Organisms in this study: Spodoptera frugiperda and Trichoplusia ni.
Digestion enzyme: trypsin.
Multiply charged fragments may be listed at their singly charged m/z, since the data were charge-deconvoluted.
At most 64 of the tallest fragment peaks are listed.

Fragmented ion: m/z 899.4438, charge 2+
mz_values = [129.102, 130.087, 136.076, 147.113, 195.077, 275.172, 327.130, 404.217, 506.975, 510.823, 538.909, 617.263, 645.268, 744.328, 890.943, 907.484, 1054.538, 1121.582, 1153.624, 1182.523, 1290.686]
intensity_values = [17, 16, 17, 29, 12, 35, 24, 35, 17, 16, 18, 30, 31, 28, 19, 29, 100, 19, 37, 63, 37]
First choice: ETNYHVFYQLVEGAK (almost certain, 99%)
Calculated monoisotopic mass: 1796.8733 Da
Mass error: -0.2 ppm
Precursor neutral mass: 1796.873 Da
Labelled peaks: 1054.538 (y9), 1182.523 (b9), 1153.624 (y10), 1290.686 (y11), 404.217 (y4), 275.172 (y3), 645.268 (b5), 147.113 (y1), 907.484 (y8), 744.328 (b6), 327.130 (b3-H2O), 890.943 (precursor-NH3(2+)), 129.102 (y1-H2O), 136.076 (Imm-Y), 130.087 (y1-NH3)